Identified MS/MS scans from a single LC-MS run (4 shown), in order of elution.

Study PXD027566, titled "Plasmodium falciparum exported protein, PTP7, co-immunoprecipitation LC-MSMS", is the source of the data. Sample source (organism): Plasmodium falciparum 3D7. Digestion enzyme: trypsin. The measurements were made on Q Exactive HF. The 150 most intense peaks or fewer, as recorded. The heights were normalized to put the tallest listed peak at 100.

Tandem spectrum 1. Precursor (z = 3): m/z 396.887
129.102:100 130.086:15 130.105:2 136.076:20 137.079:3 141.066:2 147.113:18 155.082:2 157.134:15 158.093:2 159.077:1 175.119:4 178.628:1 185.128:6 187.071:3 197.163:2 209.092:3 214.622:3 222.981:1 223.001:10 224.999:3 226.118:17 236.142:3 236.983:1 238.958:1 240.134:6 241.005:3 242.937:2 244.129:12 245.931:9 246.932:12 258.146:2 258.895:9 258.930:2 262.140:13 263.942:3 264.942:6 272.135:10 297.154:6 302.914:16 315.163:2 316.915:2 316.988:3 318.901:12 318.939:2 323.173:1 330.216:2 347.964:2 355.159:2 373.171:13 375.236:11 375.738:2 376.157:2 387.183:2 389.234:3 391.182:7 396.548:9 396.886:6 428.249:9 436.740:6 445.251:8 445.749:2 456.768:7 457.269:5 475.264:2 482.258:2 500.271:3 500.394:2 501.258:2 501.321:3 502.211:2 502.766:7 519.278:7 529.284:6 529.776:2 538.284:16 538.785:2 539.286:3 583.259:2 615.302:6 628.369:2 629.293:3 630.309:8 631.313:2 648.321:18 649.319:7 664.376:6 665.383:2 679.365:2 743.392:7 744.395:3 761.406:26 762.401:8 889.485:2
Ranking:
  LADKIEKEDK, 0.99
Modified residues: none; Chemical formula: C51H89N13O19; Measured neutral mass: 1187.639 Da
Fragment annotation: 129.102 y1-H2O, 761.406 y6, 147.113 y1, 648.321 y5, 538.284 y9^2+, 157.134 a2, 130.086 y1-NH3, 262.140 y2, 373.171 y3-H2O, 244.129 y2-H2O, 428.249 b4, 445.251 y7^2+, 630.309 y5-H2O, 743.392 y6-H2O, 391.182 y3, 502.766 y8^2+, 519.278 y4, 649.319 y5 M+1, 396.886 precursor^3+, 185.128 b2, 436.740 y7-NH3^2+, 529.284 y9-H2O^2+, 500.271 int(IEKE), 744.395 y6-H2O M+1, 529.776 y9-NH3^2+, 130.105 y1-H2O M+1, 502.211 int(EKED), 445.749 y7^2+ M+1, 501.258 y4-H2O, 631.313 y5-H2O M+1, 538.785 y9^2+ M+1, 889.485 y7

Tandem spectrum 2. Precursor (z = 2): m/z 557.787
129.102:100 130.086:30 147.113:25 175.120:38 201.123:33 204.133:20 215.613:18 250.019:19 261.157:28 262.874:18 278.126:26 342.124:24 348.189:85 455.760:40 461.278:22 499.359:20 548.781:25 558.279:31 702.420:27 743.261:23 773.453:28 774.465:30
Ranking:
  M(+15.99)GHAGALISGGK, 0.99
Modified residues: oxidation on M1; Chemical formula: C46H79N15O15S; Measured neutral mass: 1113.559 Da
Fragment annotation: 129.102 y1-H2O, 348.189 y4, 455.760 y10^2+, 201.123 int(IS), 130.086 y1-NH3, 261.157 y3, 773.453 y9, 702.420 y8, 278.126 b3-CH4SO, 548.781 precursor-H2O^2+, 147.113 y1, 342.124 b3, 461.278 y5, 204.133 y2

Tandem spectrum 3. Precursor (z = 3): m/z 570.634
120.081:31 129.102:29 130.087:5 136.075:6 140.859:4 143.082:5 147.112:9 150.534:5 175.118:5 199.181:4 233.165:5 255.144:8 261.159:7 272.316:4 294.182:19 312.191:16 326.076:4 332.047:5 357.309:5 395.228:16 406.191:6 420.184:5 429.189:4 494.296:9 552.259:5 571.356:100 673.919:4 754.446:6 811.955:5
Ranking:
  KGSDHSTGSVFIVTFK, 0.90
Modified residues: none; Chemical formula: C77H120N20O24; Measured neutral mass: 1708.880 Da
Fragment annotation: 120.081 imm(F), 129.102 y1-H2O, 294.182 y2, 395.228 y3, 147.112 y1, 494.296 y4, 255.144 b3-H2O, 261.159 int(FI), 754.446 y6, 130.087 y1-NH3, 233.165 int(FI-CO), 420.184 b9-H2O^2+, 552.259 b11^2+, 429.189 b9^2+

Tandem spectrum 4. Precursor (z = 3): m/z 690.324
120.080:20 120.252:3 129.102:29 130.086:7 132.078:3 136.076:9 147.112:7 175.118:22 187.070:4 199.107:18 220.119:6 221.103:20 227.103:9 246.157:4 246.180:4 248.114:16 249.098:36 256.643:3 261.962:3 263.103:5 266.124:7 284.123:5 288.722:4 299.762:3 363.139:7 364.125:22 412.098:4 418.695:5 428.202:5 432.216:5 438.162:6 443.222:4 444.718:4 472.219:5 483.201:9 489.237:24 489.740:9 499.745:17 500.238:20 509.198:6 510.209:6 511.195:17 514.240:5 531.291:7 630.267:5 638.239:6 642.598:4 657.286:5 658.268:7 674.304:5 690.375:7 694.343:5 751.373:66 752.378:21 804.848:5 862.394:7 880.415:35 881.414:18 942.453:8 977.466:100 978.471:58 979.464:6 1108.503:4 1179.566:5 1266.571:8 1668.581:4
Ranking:
  QHDFFKSAMPEGYVQER, 0.99
Modified residues: none; Chemical formula: C92H133N25O28S; Measured neutral mass: 2067.950 Da
Fragment annotation: 977.466 y8, 751.373 y6, 978.471 y8 M+1, 249.098 b2-NH3, 880.415 y7, 489.237 y8^2+, 175.118 y1, 364.125 b3-NH3, 752.378 y6 M+1, 120.080 imm(F), 881.414 y7 M+1, 199.107 int(PE-CO), 511.195 b4-NH3, 248.114 b2-H2O, 136.076 imm(Y), 489.740 y8^2+ M+1, 227.103 int(PE), 1266.571 y11, 266.124 b2, 862.394 y7-H2O, 363.139 b3-H2O, 531.291 y4, 658.268 b5-NH3, 510.209 b4-H2O, 657.286 b5-H2O, 694.343 y5, 263.103 int(DF), 472.219 b8-H2O^2+, 432.216 y3, 284.123 int(PEG), 1108.503 y9, 187.070 int(EG)